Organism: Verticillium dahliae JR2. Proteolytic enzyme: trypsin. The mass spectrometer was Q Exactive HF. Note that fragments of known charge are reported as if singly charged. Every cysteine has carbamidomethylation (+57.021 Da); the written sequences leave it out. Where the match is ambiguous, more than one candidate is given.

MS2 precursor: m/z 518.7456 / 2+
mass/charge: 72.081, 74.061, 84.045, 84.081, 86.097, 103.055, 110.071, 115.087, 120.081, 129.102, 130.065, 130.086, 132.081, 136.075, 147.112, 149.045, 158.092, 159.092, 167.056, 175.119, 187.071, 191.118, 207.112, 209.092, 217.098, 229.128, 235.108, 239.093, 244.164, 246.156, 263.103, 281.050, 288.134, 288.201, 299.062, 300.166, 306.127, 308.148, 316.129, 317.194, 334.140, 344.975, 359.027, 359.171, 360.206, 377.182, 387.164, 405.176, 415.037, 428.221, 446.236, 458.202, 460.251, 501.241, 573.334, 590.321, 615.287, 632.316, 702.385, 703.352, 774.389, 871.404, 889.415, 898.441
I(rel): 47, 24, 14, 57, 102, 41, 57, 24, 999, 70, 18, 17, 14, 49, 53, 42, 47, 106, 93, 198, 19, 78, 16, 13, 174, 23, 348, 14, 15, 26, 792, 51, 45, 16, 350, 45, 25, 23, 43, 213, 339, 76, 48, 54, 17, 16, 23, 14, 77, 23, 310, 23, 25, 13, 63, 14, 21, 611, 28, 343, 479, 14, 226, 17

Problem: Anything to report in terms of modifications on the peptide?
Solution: No reportable modification.

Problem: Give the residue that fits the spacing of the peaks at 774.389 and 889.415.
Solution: The observed gap, 115.026, agrees with the residue mass of aspartate (D), 115.027.

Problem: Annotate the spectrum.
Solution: y1 +R (175.119), y2 +A (246.156), y3 +A (317.194), y4 +E (446.236), y5 +W (632.316), y6 +A (703.352), y7 +A (774.389), y8 +D (889.415), b2 +FD (263.103), b3 +A (334.140), b4 +A (405.176), y1-NH3 (158.092), y2-NH3 (229.128), y3-NH3 (300.166), y4-H2O (428.221), y5-NH3 (615.287), y5-NH3^2+ (308.148), y8-H2O (871.404), b3-H2O (316.129), b4-H2O (387.164), a2 (235.108), a4 (377.182), int DA (187.071), int AAWE (458.202), Imm-E-H2O (84.045), Imm-F (120.081), Imm-W (159.092)

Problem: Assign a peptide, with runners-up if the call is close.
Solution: FDAAWEAAR (prob. 99%)

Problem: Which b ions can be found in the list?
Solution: b2, b3 and b4.

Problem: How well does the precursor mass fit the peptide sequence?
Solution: theoretical_mz=518.7460; error=-0.7 ppm.

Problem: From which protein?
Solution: Uricase (BJF96_g1871, A0A2J8EDF5), residues 202 to 210.